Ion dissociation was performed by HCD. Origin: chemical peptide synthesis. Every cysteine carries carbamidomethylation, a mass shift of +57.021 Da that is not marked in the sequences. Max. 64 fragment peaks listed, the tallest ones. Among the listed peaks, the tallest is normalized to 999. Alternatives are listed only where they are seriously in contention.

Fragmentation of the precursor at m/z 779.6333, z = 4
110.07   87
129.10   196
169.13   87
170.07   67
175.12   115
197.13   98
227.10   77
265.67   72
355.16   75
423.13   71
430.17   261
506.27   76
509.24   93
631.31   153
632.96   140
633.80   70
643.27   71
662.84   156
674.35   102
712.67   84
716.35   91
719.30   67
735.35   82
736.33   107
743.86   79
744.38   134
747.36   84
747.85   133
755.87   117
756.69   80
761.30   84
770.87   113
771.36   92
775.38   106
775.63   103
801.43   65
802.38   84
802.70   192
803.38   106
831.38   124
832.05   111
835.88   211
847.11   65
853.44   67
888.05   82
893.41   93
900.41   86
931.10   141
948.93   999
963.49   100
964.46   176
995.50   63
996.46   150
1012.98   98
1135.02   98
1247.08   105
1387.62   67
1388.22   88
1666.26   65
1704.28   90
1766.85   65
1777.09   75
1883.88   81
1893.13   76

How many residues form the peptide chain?
Peptide length = 27 residues.

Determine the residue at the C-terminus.
Residue: arginine (R).

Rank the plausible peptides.
KPVLWSHDQKPECGEGQQPASEQPARR
Estimated probability: 99%

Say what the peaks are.
110.07: imm H, 169.13: PV-CO internal, 175.12: y1, 197.13: PV internal, 227.10: PE internal, 355.16: EQP internal, 506.27: y9^2+, 632.96: y17^3+, 662.84: y12^2+, 747.36: y14-NH3^2+, 755.87: y14^2+, 756.69: y20^3+, 775.38: precursor-NH3^4+, 775.63: precursor-NH3^4+ iso1, 831.38: y22^3+, 835.88: y15^2+, 893.41: y23^3+, 900.41: y16^2+, 931.10: y24^3+, 948.93: y17^2+, 1012.98: y18^2+, 1387.62: y24-NH3^2+

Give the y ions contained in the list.
y1, y9, y12, y14, y15, y16, y17, y18, y20, y22, y23 and y24.